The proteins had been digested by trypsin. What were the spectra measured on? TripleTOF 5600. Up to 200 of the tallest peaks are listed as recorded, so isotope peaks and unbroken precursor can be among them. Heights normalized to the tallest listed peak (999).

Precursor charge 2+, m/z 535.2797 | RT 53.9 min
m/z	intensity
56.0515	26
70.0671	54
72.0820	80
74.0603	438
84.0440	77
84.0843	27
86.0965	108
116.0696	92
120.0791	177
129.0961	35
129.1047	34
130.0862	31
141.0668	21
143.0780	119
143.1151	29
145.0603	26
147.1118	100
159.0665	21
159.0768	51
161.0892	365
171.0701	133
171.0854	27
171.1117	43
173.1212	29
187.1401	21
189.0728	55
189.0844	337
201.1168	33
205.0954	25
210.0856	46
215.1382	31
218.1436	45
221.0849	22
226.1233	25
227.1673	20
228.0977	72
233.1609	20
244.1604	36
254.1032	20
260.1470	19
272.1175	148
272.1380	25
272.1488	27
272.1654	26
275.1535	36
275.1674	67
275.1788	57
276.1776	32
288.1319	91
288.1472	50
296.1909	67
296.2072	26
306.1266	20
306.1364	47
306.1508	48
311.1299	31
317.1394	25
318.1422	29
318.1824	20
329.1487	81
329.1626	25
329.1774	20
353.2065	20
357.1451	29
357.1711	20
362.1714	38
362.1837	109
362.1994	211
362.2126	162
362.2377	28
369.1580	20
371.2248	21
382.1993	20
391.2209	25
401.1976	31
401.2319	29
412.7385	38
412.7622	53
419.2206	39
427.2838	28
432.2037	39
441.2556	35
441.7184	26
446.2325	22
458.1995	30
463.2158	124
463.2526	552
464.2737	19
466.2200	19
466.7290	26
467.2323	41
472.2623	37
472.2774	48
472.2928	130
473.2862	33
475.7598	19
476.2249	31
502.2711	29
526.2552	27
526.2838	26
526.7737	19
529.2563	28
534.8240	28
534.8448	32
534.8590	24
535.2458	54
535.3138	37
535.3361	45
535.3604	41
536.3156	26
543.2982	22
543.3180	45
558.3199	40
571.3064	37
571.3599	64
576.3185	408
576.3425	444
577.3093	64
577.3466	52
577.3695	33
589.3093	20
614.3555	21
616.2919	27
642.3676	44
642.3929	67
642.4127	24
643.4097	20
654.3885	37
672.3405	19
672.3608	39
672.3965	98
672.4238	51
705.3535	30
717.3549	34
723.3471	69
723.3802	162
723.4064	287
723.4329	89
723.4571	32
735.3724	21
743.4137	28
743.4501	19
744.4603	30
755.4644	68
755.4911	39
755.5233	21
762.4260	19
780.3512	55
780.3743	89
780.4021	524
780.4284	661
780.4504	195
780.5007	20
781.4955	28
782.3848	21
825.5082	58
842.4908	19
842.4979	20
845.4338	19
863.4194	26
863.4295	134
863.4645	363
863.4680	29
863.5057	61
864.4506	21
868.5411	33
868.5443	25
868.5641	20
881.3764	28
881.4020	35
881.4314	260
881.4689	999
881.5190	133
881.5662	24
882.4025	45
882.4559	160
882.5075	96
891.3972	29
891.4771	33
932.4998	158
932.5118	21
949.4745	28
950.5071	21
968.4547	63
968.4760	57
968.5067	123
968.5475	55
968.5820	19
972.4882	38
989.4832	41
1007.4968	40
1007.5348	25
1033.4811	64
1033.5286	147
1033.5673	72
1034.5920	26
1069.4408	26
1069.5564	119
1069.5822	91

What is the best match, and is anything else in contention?
TSTGFLTSGAK
How sure: almost certain
Close rivals: -

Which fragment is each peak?
* 147.1118 = y1
* 218.1436 = y2
* 275.1674 = y3
* 362.1994 = y4
* 463.2526 = y5
* 576.3425 = y6
* 723.4064 = y7
* 780.4284 = y8
* 881.4689 = y9
* 441.2556 = y9^2
* 968.5067 = y10
* 189.0844 = b2
* 129.1047 = y1-18
* 130.0862 = y1-17
* 201.1168 = y2-17
* 446.2325 = y5-17
* 558.3199 = y6-18
* 353.2065 = y7-18^2
* 762.4260 = y8-18
* 382.1993 = y8-17^2
* 863.4645 = y9-18
* 864.4506 = y9-17
* 950.5071 = y10-18
* 475.7598 = y10-18^2
* 171.0701 = b2-18
* 272.1175 = b3-18
* 329.1487 = b4-18
* 476.2249 = b5-18
* 589.3093 = b6-18
* 74.0603 = a1
* 161.0892 = a2
* 526.2838 = prec-18^2
* 526.7737 = prec-17^2
* 1069.5564 = prec
* 141.0668 = internal TG-18
* 145.0603 = internal SG
* 159.0768 = internal TG
* 187.1401 = internal LT-28
* 205.0954 = internal GF
* 215.1382 = internal LT
* 317.1394 = internal TSGA
* 318.1824 = internal GFL
* 362.2126 = internal FLT
* 86.0965 = imm. L/I
* 120.0791 = imm. F
* 577.3466 = y6+i

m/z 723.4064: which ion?
The ion at m/z 723.4064 is y7, corresponding to the last 7 residues (FLTSGAK), charge 1+.

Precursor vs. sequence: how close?
Against the calculated m/z of 535.2798, the error is -0.3 ppm.